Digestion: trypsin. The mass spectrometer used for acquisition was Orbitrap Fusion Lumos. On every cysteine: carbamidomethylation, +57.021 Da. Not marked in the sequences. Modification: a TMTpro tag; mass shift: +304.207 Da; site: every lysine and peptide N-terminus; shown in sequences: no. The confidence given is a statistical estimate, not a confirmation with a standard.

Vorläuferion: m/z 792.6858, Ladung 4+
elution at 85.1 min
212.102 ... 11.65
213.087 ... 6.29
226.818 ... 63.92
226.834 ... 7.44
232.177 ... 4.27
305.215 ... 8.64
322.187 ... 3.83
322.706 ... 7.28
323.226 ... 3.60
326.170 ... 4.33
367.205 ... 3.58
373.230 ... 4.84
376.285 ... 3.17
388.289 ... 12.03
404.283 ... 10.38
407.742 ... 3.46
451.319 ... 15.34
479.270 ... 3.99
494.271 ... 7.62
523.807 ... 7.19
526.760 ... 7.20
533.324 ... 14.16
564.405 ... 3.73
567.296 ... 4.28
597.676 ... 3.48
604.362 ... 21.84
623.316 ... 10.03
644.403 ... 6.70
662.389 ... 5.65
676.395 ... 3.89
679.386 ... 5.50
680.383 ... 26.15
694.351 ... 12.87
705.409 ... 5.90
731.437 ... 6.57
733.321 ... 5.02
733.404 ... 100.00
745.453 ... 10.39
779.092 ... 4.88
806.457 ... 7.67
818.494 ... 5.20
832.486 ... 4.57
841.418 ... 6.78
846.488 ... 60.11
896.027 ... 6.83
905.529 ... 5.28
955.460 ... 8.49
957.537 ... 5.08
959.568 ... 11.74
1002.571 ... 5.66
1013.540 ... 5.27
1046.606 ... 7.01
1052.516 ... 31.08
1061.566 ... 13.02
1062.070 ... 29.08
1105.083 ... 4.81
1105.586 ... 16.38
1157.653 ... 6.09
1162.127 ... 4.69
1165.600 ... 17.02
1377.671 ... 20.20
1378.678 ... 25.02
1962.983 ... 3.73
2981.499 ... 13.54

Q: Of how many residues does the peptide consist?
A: 23 amino acid residues.

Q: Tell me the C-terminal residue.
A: That is arginine (R).

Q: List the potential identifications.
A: VEAEIISPNKTPDLPNFAETFAR (prob. 0.99)

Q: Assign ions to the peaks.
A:
| m/z | ion |
|---|---|
| 733.404 | b4 |
| 846.488 | b5 |
| 1052.516 | y9 |
| 1062.070 | y16(2+)+i |
| 1378.678 | y12+i |
| 604.362 | b3 |
| 1377.671 | y12 |
| 1165.600 | y10 |
| 533.324 | b2 |
| 1061.566 | y16(2+) |
| 694.351 | y6 |
| 959.568 | b6 |
| 212.102 | internal PN |
| 745.453 | internal PNKT |
| 404.283 | b1 |
| 623.316 | y5 |
| 305.215 | intact tag |
| 955.460 | y8 |
| 494.271 | y4 |
| 526.760 | y9(2+) |
| 1046.606 | b7 |
| 896.027 | b11(2+) |
| 841.418 | y7 |
| 644.403 | internal PNK |
| 731.437 | internal SPNK |
| 213.087 | internal PD |
| 705.409 | a4 |
| 818.494 | a5 |
| 957.537 | internal PNKTPD |
| 1105.083 | y17(2+) |
| 326.170 | internal PDL |
| 376.285 | a1 |

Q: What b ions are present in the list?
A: b1, b2, b3, b4, b5, b6, b7 and b11.

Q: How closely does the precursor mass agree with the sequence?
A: From the calculated m/z, 792.6863, an error of -0.6 ppm follows.